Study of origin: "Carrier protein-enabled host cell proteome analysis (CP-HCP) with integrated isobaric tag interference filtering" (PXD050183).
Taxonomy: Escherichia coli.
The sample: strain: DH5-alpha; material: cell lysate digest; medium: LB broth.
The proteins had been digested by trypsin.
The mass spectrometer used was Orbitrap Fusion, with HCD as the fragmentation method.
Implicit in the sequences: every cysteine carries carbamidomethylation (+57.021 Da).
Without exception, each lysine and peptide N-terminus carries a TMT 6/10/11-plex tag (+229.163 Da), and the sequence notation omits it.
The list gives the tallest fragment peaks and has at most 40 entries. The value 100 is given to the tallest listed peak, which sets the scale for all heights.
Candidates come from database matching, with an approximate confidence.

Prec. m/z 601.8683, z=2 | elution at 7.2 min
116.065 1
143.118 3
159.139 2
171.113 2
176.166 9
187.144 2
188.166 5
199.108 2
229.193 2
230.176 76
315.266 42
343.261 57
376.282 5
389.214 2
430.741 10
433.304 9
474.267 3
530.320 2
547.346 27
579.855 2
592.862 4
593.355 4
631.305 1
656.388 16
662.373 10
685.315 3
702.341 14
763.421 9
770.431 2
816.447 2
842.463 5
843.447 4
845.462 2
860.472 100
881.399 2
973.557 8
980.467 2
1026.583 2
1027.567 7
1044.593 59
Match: LPTDNGK, 99%
Modified residues: only the fixed ones
Chemical formula: C47[13C]8H93N11[15N]2O16
Mass error: +12.3 ppm
Explained intensity: 60%
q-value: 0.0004
From protein: Protein/nucleic acid deglycase HchA (hchA, Q8XB78)
Taxon: Escherichia coli
Precursor neutral mass: 1201.722 Da
Order not shown by the fragments: none
Explained peaks: 171.11 is int. PT-CO, 199.11 is int. PT, 315.27 is a1+, 343.26 is b1+, 376.28 is y1+, 430.74 is y6++, 433.30 is y2+, 530.32 is y3-NH3+, 547.35 is y3+, 592.86 is prec-H2O++, 593.36 is prec-NH3++, 656.39 is b4+, 662.37 is y4+, 763.42 is y5+, 770.43 is b5+, 842.46 is y6-H2O+, 843.45 is y6-NH3+, 860.47 is y6+